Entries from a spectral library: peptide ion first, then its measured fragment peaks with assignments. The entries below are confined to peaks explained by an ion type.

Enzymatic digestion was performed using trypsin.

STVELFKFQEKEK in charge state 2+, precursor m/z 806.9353
<pre>
• 417.204; I=1 <b4>
• 533.292; I=1 <y4>
• 661.341; I=2 <y5>
• 704.385; I=2 <y11-NH3++>
• 712.886; I=2 <y11++>
• 713.394; I=4 <y11++ isotope>
• 790.395; I=3 <y6-H2O>
• 936.505; I=1 <y7>
• 937.502; I=1 <y7 isotope>
• 952.513; I=2 <b8>
• 1066.563; I=2 <y8-NH3>
• 1083.579; I=6 <y8>
• 1178.654; I=1 <y9-H2O>
• 1179.643; I=2 <y9-NH3>
• 1196.658; I=3 <y9>
• 1325.708; I=1 <y10>
• 1612.849; I=100 <precursor>
</pre>
Estimated probability: 99%

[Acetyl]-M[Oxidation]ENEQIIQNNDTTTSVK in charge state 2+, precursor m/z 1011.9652
<pre>
• 433.138; I=21 <b3>
• 434.258; I=11 <y4>
• 501.192; I=26 <int ENEQ>
• 535.306; I=22 <y5>
• 562.181; I=43 <b4>
• 636.358; I=17 <y6>
• 673.203; I=22 <b5-NH3>
• 690.235; I=76 <b5>
• 731.378; I=12 <y13++>
• 775.321; I=18 <a6>
• 785.309; I=12 <b6-H2O>
• 786.282; I=27 <b6-NH3>
• 803.325; I=100 <b6>
• 844.406; I=10 <y15-NH3++>
• 917.436; I=10 <y16++>
• 1107.526; I=17 <y10>
• 1108.529; I=19 <y10 isotope>
• 1220.606; I=29 <y11>
• 1221.614; I=38 <y11 isotope>
• 1461.741; I=12 <y13>
</pre>
Estimated probability: 99%

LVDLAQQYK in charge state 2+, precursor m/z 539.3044
<pre>
• 328.188; I=11 <b3>
• 421.208; I=7 <y3-NH3>
• 428.215; I=14 <int DLAQ>
• 438.237; I=14 <y3>
• 549.266; I=22 <y4-NH3>
• 566.291; I=19 <y4>
• 637.333; I=26 <y5>
• 733.400; I=8 <y6-NH3>
• 750.416; I=42 <y6>
• 768.432; I=6 <b7>
• 847.428; I=7 <y7-H2O>
• 865.444; I=100 <y7>
• 964.510; I=29 <y8>
</pre>
Estimated probability: 99%

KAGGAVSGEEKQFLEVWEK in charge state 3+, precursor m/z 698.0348
<pre>
• 444.229; I=3 <y3-H2O>
• 561.299; I=3 <y4>
• 563.284; I=3 <b12-NH3++>
• 603.835; I=4 <y9++>
• 690.352; I=9 <y5>
• 757.387; I=9 <b9>
• 803.435; I=5 <y6>
• 886.425; I=11 <b10>
• 946.979; I=5 <y17++>
• 947.474; I=10 <y17++ isotope>
• 950.495; I=7 <y7>
• 973.494; I=3 <b18++>
• 973.969; I=6 <y18-NH3++>
• 982.507; I=3 <y18++>
• 1014.521; I=13 <b11>
• 1061.529; I=4 <y8-NH3>
• 1078.550; I=3 <y8>
• 1630.859; I=9 <b16>
• 2092.082; I=100 <precursor>
</pre>
Estimated probability: 99%

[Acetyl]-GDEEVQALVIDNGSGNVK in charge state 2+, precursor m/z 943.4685
<pre>
• 344.113; I=31 <b3>
• 473.156; I=100 <b4>
• 486.222; I=18 <int EEVQ>
• 504.286; I=9 <y5>
• 554.212; I=13 <b5-H2O>
• 572.221; I=31 <b5>
• 675.343; I=11 <y7>
• 682.272; I=9 <b6-H2O>
• 700.283; I=24 <b6>
• 771.315; I=54 <b7>
• 790.367; I=13 <y8>
• 884.402; I=43 <b8>
• 903.455; I=70 <y9>
• 983.469; I=38 <b9>
• 985.504; I=9 <y10-NH3>
• 1002.511; I=20 <y10>
• 1115.605; I=26 <y11>
• 1186.637; I=10 <y12>
• 1314.717; I=10 <y13>
</pre>
Estimated probability: 99%